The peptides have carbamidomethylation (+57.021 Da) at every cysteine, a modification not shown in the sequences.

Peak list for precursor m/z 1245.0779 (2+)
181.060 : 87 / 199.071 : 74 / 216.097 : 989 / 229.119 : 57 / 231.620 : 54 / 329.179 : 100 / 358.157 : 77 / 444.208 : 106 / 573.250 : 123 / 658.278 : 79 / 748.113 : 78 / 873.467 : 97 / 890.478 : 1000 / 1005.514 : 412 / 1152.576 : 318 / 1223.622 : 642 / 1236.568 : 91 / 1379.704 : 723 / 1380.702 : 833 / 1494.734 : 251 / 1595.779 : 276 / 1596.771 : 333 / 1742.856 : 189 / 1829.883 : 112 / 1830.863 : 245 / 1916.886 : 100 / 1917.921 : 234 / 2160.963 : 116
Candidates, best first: {"SQIDESSFTDGVAFDGSSIRGWK": 0.99}
Formula: C108H161N29O39 | Theoretical neutral mass: 2488.1506 Da | Precursor mass error: -3.8 ppm | Explained intensity: 89% | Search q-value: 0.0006 | Order taken from the database: S1-Q2, G11-V12, G16-K23
Fragment ions: y8 (890.478), y9 (1005.514), y10 (1152.576), y11 (1223.622), y13 (1379.704), y14 (1494.734), y15 (1595.779), y16 (1742.856), y17 (1829.883), y18 (1916.886), y20 (2160.963), b2 (216.097), b3 (329.179), b4 (444.208), b5 (573.250), y8-17 (873.467), b2-17 (199.071), precursor-17^2 (1236.568), int. ID (229.119), y13 iso1 (1380.702), y15 iso1 (1596.771)

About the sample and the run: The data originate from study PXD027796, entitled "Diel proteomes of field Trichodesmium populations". Hand-picked colonies rinsed in filtered seawater, collected on 0.2 µm filters and flash frozen; SDS protein extraction, tube-gel trypsin digestion; 4 h C18 nanoLC gradient on a Q Exactive HF, MS1 m/z 380-1280, data-dependent acquisition. Experimental condition: organism: Trichodesmium; material: colonies of mixed morphology; setting: open ocean surface, subtropical Atlantic; extract: SDS protein extract, tryptic digest. The enzyme used for digestion was trypsin. Instrument = Q Exactive HF.